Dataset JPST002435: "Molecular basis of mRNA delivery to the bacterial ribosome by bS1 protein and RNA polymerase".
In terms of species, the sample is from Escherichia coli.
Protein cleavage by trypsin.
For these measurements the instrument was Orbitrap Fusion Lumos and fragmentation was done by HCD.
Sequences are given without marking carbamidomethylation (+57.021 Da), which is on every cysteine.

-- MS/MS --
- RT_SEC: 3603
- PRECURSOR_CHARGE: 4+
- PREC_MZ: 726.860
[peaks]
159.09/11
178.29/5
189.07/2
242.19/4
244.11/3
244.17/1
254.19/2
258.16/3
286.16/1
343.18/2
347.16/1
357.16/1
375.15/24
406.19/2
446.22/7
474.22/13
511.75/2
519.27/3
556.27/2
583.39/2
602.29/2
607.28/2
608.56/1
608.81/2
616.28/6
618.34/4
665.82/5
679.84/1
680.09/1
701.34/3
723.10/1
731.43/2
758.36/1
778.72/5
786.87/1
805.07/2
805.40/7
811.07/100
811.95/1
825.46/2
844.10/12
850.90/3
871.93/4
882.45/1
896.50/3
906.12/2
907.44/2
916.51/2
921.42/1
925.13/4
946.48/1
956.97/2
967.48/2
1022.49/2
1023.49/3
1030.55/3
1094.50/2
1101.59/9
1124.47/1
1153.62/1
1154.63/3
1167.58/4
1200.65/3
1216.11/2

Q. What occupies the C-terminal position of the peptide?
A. Arginine, i.e. R.

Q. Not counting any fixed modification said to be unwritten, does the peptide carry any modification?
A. Nope.

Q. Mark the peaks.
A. y23+++ = 811.07 | b3 = 375.15 | b4 = 474.22 | y24+++ = 844.10 | Imm-W = 159.09 | y10 = 1101.59 | a4 = 446.22 | y22+++ = 778.72 | y26+++ = 925.13 | y5 = 618.34 | y22++ = 1167.58 | y4 = 519.27 | y9 = 1030.55 | int GW = 244.11 | y11 = 1200.65 | int WV-CO = 258.16 | y25+++ = 906.12 | y8 = 916.51 | y23++ = 1216.11 | y6 = 731.43 | b2 = 189.07 | int GWV = 343.18 | y3 = 406.19 | a3 = 347.16 | int WV = 286.16 | y25++++ = 679.84 | y25++++ iso1 = 680.09 | y15++ = 811.95

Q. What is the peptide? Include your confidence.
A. MGWVPPMGSHSDALTHVANGQIVICAR
Posterior probability: 0.99